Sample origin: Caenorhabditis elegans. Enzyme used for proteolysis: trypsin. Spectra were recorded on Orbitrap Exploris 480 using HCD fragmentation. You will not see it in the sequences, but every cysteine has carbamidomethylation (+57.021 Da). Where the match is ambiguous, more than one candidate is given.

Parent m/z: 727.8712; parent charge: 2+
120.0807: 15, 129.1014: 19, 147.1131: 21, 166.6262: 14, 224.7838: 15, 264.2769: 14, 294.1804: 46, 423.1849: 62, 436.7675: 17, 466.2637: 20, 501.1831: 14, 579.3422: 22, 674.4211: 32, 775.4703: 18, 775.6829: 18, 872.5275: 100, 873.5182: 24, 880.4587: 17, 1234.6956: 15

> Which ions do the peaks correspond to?
ion	m/z
y1 +K	147.11
y2 +F	294.18
y6	674.42
y7 +T	775.47
y8 +P	872.53
y8²⁺	436.77
b4	423.18
y1-H2O	129.10
int(PTGPL)	466.26
imm. F	120.08

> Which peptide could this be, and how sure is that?
1. [Gln->pyro-Glu]-QPVDCPTGPLIFK: 0.99

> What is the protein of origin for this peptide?
Enoyl-[acyl-carrier-protein] reductase, mitochondrial (W09H1.5, O45903), residues 261 to 273.